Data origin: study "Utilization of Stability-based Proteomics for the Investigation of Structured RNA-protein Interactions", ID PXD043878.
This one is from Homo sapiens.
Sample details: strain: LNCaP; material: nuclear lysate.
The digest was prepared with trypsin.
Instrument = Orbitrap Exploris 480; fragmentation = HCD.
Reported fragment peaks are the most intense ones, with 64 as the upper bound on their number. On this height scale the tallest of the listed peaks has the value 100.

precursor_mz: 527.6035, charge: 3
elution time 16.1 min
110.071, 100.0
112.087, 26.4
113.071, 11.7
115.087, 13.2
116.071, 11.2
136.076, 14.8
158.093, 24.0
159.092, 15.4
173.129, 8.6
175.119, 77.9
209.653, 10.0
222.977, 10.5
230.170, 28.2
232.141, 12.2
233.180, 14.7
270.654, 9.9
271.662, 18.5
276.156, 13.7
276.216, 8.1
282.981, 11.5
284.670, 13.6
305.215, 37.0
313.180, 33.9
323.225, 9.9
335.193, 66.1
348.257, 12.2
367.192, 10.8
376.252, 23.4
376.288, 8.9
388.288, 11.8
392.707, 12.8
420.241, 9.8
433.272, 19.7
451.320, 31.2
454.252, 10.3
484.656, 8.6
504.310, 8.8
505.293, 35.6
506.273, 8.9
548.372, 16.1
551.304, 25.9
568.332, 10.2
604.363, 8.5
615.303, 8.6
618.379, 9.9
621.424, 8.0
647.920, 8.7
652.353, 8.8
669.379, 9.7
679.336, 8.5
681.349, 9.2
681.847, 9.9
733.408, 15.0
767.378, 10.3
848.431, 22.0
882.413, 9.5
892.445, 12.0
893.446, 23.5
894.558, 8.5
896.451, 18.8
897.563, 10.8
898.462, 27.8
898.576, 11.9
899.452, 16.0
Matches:
#1 [TMTpro]-AELDDTPM[Oxidation]RGR (99%)
Modified residues: a TMTpro tag on the N-terminus and oxidation on M8; Calculated mass: 1579.7949 Da; Mass error: -3.9 ppm; Explained intensity: 36%; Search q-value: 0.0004; Precursor neutral mass: 1579.789 Da; Residues whose order the peaks leave open: T6-R9
Peak assignments:
110.071, 100.0 (?)
112.087, 26.4 (imm. R-NH3)
113.071, 11.7 (?)
115.087, 13.2 (?)
116.071, 11.2 (?)
136.076, 14.8 (?)
158.093, 24.0 (y1-NH3)
159.092, 15.4 (?)
173.129, 8.6 (?)
175.119, 77.9 (y1)
209.653, 10.0 (?)
222.977, 10.5 (?)
230.170, 28.2 (?)
232.141, 12.2 (y2)
233.180, 14.7 (?)
270.654, 9.9 (?)
271.662, 18.5 (?)
276.156, 13.7 (?)
276.216, 8.1 (?)
282.981, 11.5 (?)
284.670, 13.6 (?)
305.215, 37.0 (cleaved tag)
313.180, 33.9 (?)
323.225, 9.9 (?)
335.193, 66.1 (y6-CH4SO^2+)
348.257, 12.2 (a1)
367.192, 10.8 (y6^2+)
376.252, 23.4 (b1)
376.288, 8.9 (?)
388.288, 11.8 (?)
392.707, 12.8 (?)
420.241, 9.8 (?)
433.272, 19.7 (?)
451.320, 31.2 (?)
454.252, 10.3 (?)
484.656, 8.6 (?)
504.310, 8.8 (?)
505.293, 35.6 (b2)
506.273, 8.9 (precursor-CH4SO^3+)
548.372, 16.1 (?)
551.304, 25.9 (?)
568.332, 10.2 (y5-CH4SO)
604.363, 8.5 (?)
615.303, 8.6 (y5-NH3)
618.379, 9.9 (b3)
621.424, 8.0 (?)
647.920, 8.7 (?)
652.353, 8.8 (?)
669.379, 9.7 (y6-CH4SO)
679.336, 8.5 (?)
681.349, 9.2 (?)
681.847, 9.9 (?)
733.408, 15.0 (b4)
767.378, 10.3 (?)
848.431, 22.0 (b5)
882.413, 9.5 (?)
892.445, 12.0 (?)
893.446, 23.5 (?)
894.558, 8.5 (?)
896.451, 18.8 (?)
897.563, 10.8 (?)
898.462, 27.8 (?)
898.576, 11.9 (?)
899.452, 16.0 (?)